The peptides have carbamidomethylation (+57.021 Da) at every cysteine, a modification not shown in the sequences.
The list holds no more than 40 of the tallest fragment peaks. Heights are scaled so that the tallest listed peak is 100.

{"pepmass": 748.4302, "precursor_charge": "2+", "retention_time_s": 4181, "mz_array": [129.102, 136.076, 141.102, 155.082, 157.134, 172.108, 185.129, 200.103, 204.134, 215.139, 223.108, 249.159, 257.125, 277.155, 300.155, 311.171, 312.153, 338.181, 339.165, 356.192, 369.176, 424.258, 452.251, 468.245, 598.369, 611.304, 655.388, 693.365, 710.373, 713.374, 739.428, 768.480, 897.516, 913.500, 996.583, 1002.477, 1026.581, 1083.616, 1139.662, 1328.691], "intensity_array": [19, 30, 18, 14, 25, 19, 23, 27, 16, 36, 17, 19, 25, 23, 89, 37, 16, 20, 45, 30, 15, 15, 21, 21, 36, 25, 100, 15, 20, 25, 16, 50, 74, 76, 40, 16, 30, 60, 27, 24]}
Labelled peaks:
ion	m/z
y6	598.369
y7	655.388
y8	768.480
y9	897.516
y10	996.583
y11	1083.616
b2	185.129
b3	300.155
b7-H2O	710.373
a2	157.134
p-H2O++	739.428
int(GP)	155.082
int(PLGGV)	424.258
Candidates, best first:
* ALDLSVEIGPLGGVR - high, 99%
Modifications: none
Chemical formula: C66H114N18O21
Calculated monoisotopic mass: 1494.8406 Da
Precursor mass error: +3.5 ppm
Matched intensity: 45%
Bonds covered: 8 of 14
Measured neutral mass: 1494.846 Da

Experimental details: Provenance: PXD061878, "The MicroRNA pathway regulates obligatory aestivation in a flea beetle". Sample origin: Psylliodes chrysocephalus. The sample: material: whole body, adult females (pool of 4). Enzyme used for proteolysis: trypsin. For these measurements the instrument was Q Exactive and fragmentation was done by HCD.